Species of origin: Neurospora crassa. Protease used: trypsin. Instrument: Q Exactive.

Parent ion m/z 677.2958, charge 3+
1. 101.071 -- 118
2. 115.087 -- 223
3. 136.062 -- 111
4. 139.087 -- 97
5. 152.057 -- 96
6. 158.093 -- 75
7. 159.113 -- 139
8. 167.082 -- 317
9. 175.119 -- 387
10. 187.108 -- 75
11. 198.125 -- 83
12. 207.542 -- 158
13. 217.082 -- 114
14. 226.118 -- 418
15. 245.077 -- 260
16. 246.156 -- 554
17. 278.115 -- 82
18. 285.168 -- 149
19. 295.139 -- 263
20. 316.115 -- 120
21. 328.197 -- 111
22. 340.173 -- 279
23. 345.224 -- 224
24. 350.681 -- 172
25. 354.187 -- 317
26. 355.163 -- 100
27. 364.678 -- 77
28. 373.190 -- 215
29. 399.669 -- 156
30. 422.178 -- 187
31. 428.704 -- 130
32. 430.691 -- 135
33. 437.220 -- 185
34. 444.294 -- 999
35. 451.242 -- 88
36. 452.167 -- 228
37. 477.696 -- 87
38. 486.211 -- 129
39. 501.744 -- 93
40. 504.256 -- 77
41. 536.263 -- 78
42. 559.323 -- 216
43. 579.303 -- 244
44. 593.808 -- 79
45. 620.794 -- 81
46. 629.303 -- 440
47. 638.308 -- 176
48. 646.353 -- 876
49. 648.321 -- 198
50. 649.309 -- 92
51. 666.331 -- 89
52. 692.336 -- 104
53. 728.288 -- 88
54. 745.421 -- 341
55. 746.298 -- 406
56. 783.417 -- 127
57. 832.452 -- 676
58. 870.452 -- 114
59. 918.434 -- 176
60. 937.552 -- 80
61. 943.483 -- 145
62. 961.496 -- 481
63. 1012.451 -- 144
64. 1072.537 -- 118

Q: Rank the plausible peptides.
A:
1. GARS[+79.9663]PQS[+79.9663]PQESVSDVGLR, 99%

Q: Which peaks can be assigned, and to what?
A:
mz,ion
101.07,a_2
158.09,y_1-NH3
159.11,int SV-CO
175.12,y_1
187.11,int SV
198.13,int PQ-CO
217.08,int ES
226.12,int PQ
285.17,b_3
328.20,y_3-NH3
345.22,y_3
354.19,b_4-H3PO4
355.16,int PQE
422.18,b_8-H3PO4++
444.29,y_4
451.24,b_5-H3PO4
452.17,b_4
486.21,b_9-H3PO4++
559.32,y_5
579.30,b_6-H3PO4
593.81,y_11++
646.35,y_6
745.42,y_7
746.30,b_7-H3PO4
832.45,y_8
943.48,y_9-H2O
961.50,y_9
1072.54,y_10-NH3

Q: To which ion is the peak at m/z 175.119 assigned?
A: The peak at m/z 175.119 is the ion y_1, which here means the last residue (R), charge 1+.